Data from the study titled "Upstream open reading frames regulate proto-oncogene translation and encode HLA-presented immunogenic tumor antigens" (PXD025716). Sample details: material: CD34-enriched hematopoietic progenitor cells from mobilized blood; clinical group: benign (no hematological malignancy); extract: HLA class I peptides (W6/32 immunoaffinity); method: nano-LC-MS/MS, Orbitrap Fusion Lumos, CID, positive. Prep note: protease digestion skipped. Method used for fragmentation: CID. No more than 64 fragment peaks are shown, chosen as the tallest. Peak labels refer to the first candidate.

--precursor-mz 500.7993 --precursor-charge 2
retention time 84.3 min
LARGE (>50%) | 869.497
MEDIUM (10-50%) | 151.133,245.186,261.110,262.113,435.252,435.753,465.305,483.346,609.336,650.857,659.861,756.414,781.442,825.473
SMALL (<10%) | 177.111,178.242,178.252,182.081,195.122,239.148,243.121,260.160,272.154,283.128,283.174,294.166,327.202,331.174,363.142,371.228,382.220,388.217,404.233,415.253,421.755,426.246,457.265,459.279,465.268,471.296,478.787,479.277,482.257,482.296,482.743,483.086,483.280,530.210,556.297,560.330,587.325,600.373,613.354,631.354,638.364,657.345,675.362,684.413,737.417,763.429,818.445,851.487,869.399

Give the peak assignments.
245.19 -> y2, 560.33 -> y5, 675.36 -> y6, 556.30 -> b5, 657.35 -> b6, 756.41 -> b7, 869.50 -> b8, 851.49 -> b8-H2O

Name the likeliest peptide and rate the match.
VLIDDTVLL
P(correct): 0.99

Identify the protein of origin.
Kelch domain-containing protein 3 (KLHDC3, Q9BQ90), residues 83 to 91.